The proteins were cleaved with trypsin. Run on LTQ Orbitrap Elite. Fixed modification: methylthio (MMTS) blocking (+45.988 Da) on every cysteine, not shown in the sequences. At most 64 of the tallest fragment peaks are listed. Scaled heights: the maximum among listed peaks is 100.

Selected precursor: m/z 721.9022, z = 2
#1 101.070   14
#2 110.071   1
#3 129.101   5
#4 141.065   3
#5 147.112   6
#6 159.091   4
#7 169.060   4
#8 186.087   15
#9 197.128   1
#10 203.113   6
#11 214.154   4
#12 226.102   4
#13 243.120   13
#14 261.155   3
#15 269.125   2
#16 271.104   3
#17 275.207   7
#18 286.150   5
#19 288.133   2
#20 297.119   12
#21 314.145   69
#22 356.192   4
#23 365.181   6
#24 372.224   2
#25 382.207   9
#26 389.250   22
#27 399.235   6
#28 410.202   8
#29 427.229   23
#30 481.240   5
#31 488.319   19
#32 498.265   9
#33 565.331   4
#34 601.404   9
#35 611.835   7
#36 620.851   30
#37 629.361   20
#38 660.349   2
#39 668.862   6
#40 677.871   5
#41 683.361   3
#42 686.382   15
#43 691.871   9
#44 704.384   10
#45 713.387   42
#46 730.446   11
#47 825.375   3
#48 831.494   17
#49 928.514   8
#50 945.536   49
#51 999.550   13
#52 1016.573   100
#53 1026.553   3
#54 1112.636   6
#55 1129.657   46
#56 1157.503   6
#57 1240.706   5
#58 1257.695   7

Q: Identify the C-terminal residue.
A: Lysine, written K.

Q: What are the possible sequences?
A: ANQLANTEIVNKK (99%)

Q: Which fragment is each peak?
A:
mz,ion
101.070,imm(Q)
129.101,y1-H2O
147.112,y1
169.060,b2-NH3
186.087,b2
275.207,y2
286.150,a3
297.119,b3-NH3
314.145,b3
356.192,int(NQL)
372.224,y3-NH3
389.250,y3
399.235,a4
410.202,b4-NH3
427.229,b4
481.240,b5-NH3
488.319,y4
498.265,b5
565.331,y10++
601.404,y5
620.851,y11-NH3++
629.361,y11++
677.871,y12-NH3++
686.382,y12++
713.387,precursor-NH3++
730.446,y6
825.375,b8-NH3
831.494,y7
928.514,y8-NH3
945.536,y8
999.550,y9-NH3
1016.573,y9
1112.636,y10-NH3
1129.657,y10

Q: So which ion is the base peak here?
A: At m/z 1016.573: y9, corresponding to the last 9 residues (ANTEIVNKK), charge 1+.